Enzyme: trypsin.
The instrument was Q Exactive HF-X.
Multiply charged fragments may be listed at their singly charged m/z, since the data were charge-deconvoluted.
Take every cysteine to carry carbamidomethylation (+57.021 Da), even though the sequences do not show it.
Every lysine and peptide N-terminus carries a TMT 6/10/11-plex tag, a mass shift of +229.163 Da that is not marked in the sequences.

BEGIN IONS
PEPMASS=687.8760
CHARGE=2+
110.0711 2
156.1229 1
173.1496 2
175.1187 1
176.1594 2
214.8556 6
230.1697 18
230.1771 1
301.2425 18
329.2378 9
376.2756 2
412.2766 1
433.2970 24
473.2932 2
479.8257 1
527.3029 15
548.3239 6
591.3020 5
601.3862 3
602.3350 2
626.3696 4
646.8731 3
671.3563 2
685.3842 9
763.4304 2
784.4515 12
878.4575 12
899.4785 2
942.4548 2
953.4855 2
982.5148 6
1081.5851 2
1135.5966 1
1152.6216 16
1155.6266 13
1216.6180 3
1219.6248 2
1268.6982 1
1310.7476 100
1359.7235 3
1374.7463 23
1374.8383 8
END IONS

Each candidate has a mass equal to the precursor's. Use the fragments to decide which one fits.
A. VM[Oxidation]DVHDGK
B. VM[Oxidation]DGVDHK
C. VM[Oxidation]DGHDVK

A, that is, VM[Oxidation]DVHDGK. The number of matched b and y ions is 9 for A, 5 for B and 5 for C.

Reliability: 99%
Annotation:
y2: 433.30
precursor: 1374.75
tag ion: 230.17
a1: 301.24
b3-CH4SO: 527.30
b6-CH4SO: 878.46
y5: 784.45
b1: 329.24
y4: 685.38
y7-CH4SO: 982.51
y3: 548.32
b3: 591.30
b4-CH4SO: 626.37
b5-CH4SO: 763.43
y1: 376.28
y6: 899.48
imm(H): 110.07
b6: 942.45
b2-CH4SO: 412.28